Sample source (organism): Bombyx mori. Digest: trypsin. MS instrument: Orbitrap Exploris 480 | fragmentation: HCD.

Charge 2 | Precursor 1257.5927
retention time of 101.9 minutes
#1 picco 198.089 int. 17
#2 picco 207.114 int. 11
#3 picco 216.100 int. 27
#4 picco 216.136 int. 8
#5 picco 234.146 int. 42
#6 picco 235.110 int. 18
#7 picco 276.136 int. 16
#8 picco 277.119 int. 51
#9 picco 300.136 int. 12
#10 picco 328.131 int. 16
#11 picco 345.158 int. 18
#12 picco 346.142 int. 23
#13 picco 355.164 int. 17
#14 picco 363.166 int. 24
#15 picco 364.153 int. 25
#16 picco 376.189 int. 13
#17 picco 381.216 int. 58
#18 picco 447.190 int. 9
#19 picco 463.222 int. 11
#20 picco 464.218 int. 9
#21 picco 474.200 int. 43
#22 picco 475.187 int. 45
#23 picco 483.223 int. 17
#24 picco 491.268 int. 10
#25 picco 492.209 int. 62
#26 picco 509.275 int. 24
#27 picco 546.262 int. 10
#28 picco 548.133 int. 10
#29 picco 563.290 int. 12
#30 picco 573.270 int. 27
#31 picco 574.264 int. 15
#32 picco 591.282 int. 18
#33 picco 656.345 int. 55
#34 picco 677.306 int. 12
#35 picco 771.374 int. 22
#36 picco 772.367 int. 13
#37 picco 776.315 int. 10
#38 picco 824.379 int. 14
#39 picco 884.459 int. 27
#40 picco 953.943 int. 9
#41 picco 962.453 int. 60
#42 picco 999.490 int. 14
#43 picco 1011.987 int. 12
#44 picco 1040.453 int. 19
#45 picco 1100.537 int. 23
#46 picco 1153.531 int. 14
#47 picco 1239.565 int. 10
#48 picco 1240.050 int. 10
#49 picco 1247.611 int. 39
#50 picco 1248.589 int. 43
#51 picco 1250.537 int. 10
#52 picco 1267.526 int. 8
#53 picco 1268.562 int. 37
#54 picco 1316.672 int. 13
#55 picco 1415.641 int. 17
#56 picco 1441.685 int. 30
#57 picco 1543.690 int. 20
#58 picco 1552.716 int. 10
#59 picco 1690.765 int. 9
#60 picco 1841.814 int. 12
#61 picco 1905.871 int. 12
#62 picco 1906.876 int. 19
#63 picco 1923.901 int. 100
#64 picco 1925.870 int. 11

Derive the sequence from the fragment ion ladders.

With a charge of 2+, the precursor at m/z 1257.5927 amounts to 2513.171 Da as a neutral molecule.

y ladder as read from the C-terminus, with water plus a proton (19.018) as the base:
y2 234.146: +215.128 = possibly K + S (order not shown)
y3 381.216: +147.070 = F
y4 509.275: +128.059 = Q
y5 656.345: +147.070 = F
y6 771.374: +115.029 = D
y7 884.459: +113.085 = L/I
y8 999.490: +115.031 = D
y9 1100.537: +101.047 = T
y10 1247.611: +147.074 = F
y11 1441.685: +194.074 = H(+57.02)
y? 1923.901: +482.216 = a stretch that the mass alone does not identify
MH+ minus the last y ion: 590.28 = a stretch that the mass alone does not identify

b ladder (N-terminus first), start = proton (1.007):
b2 216.100: +215.093 = possibly N + T, or Q + S (order not shown)
b3 363.166: +147.066 = F
b4 492.209: +129.043 = E
b5 591.282: +99.073 = V

Combined: {215.093}FEV{482.216}H[Carbamidomethyl]FTDLDFQF{215.128}. These steps give only the mass of each gap. L stands for leucine or isoleucine, which have the same mass.

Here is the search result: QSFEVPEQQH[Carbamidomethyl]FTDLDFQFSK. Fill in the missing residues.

Gap 215.093 -> QS (215.091)
Gap 482.216 -> PEQQ (482.213)
Gap 215.128 -> SK (215.127)
Its calculated mass is 2513.150 Da, and the precursor gives 2513.171.

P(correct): 0.90
Peaks accounted for: y15 = 1923.90 | b4 = 492.21 | y15 2+ = 962.45 | y3 = 381.22 | y5 = 656.35 | internal FE = 277.12 | b4-NH3 = 475.19 | p-H2O 2+ = 1248.59 | b4-H2O = 474.20 | y2 = 234.15 | y10 = 1247.61 | y11 = 1441.69 | b5-H2O = 573.27 | y7 = 884.46 | b2 = 216.10 | internal SFE = 364.15 | y4 = 509.28 | b3 = 363.17 | y9 = 1100.54 | b3-NH3 = 346.14 | y6 = 771.37 | y15-NH3 = 1906.88 | b5 = 591.28 | internal SF = 235.11 | b3-H2O = 345.16 | internal PEQ = 355.16 | internal PEQQ = 483.22 | b2-H2O = 198.09 | internal FQ = 276.14 | internal PEQQH[Carbamidomethyl]F = 824.38 | y8 = 999.49 | internal FEV = 376.19 | internal PEQQH[Carbamidomethyl] = 677.31 | y15-H2O = 1905.87 | a5 = 563.29 | y16 2+ = 1011.99 | b15-NH3 = 1841.81 | internal SFEV = 463.22 | internal SF-CO = 207.11 | y4-H2O = 491.27 | y12-NH3 = 1552.72 | a4 = 464.22 | y15-NH3 2+ = 953.94 | y2-H2O = 216.14